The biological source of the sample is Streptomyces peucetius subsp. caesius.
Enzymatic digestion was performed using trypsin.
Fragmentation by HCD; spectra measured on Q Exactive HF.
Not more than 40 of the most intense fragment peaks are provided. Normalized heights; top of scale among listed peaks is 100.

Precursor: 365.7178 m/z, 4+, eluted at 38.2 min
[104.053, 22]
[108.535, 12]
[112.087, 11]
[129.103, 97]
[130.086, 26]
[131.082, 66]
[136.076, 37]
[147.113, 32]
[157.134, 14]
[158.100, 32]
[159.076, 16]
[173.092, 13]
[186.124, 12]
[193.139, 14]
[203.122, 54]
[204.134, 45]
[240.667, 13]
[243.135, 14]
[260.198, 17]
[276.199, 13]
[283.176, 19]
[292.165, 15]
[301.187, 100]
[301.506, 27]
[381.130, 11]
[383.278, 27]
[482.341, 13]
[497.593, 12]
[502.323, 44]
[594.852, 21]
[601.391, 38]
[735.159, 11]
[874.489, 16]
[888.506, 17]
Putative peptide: SALIRVPMYKPGK
Certainty: highly likely
Modifications: none
Calculated mass: 1458.8381 Da
Error: +2.7 ppm
Explained intensity: 59%
Backbone bonds with an ion: 5 of 12
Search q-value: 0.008
From protein: Glutamine synthetase family protein (OGH68_09860, A0ABY6I7N5)
Residues the ladder does not order: S1-A2, I4-K10
Ion assignments:
| m/z | ion |
|---|---|
| 301.187 | y3 |
| 129.103 | y1-H2O |
| 131.082 | a2 |
| 204.134 | y2 |
| 136.076 | imm(Y) |
| 147.113 | y1 |
| 383.278 | LIR internal |
| 130.086 | y1-NH3 |
| 104.053 | imm(M) |
| 594.852 | y10^2+ |
| 283.176 | y3-H2O |
| 159.076 | b2 |
| 482.341 | LIRV internal |
| 186.124 | y2-H2O |
| 112.087 | imm(R-NH3) |